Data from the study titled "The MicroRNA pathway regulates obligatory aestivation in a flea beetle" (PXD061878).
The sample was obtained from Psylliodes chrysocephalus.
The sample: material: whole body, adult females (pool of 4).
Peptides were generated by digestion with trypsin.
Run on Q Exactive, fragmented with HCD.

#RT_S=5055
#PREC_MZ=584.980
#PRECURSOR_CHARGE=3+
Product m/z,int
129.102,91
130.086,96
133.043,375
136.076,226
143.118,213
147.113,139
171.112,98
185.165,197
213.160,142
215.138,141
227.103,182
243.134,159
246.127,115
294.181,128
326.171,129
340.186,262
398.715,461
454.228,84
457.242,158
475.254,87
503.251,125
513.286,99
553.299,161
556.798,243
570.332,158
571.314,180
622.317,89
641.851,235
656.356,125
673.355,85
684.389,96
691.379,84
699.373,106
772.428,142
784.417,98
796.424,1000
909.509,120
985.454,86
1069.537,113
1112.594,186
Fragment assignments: y1 = 147.113; y2 = 294.181; y3 = 457.242; y4 = 570.332; y5 = 699.373; y6 = 796.424; y6++ = 398.715; y7 = 909.509; y8 = 1069.537; b6 = 571.314; b7 = 684.389; y1-NH3 = 130.086; b6-H2O = 553.299; a2 = 129.102; int(EL-CO) = 215.138; int(PE) = 227.103; int(EL) = 243.134; int(LPE) = 340.186; int(PELY) = 503.251; immonium C(cam) = 133.043; immonium Y = 136.076
Peptide: VGVDSILC[+57.0215]LPELYFK - 99%
Chemical formula: C82H129N17O23S | Calculated monoisotopic mass: 1751.9168 Da | Matched intensity: 64% | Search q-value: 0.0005 | Protein match: N-acetylneuraminate lyase (PSYICH_LOCUS7811, A0A9P0CSU4) | Organism: Psylliodes chrysocephalus